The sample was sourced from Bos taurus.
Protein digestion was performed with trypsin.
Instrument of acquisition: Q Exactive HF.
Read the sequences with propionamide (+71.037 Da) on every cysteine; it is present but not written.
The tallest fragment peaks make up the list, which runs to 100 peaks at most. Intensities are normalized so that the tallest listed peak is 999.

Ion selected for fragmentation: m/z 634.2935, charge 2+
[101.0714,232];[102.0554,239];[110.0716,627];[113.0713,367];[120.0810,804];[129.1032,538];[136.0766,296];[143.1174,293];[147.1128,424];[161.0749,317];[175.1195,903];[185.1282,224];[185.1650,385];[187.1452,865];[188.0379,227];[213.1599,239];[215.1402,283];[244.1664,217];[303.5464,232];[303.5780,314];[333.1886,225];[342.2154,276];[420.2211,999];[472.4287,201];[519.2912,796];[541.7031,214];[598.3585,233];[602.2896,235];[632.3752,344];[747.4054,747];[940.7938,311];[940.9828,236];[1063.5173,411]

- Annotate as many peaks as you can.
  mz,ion
175.1195,y1
333.1886,y3
420.2211,y4
519.2912,y5
632.3752,y6
747.4054,y7
1063.5173,y11

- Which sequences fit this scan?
  1) GM[+15.9949]GGAMDLVSSAR [fairly high]